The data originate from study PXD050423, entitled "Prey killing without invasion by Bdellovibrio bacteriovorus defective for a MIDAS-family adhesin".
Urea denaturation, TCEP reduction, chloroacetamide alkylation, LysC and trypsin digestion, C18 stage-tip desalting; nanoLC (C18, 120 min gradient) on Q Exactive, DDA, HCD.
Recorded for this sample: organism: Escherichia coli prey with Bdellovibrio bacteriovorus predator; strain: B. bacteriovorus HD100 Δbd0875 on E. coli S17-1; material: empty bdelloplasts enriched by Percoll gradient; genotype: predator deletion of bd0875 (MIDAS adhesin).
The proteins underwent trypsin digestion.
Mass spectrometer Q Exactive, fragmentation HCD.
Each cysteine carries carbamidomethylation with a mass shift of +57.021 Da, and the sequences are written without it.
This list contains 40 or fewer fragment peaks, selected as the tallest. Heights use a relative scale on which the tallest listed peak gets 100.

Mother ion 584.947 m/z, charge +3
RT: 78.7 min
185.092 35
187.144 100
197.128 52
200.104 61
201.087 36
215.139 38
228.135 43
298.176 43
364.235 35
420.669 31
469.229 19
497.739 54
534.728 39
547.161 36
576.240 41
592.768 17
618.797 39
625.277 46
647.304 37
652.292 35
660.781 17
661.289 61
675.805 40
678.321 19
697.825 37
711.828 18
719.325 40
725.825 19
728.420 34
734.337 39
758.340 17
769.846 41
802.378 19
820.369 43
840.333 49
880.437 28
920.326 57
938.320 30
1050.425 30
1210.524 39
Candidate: ITTVQAAIDYINGHQA, carrying a calcium ion in place of two protons (+37.947 Da) at an undetermined site
Reliability: 40%
Close rivals: another sequence or form, probability 60%
Measured neutral mass: 1751.819 Da
Fragment ions:
187.144: a2
197.128: b2-18
200.104: y2-18
201.087: y2-17
215.139: b2
228.135: internal VQ
298.176: b3-18
534.728: y9^2+
660.781: y12-18^2+
661.289: y12-17^2+
719.325: y13^2+
769.846: y14^2+
802.378: y7
820.369: y15^2+
938.320: y8-17
1050.425: y9-18
1210.524: y11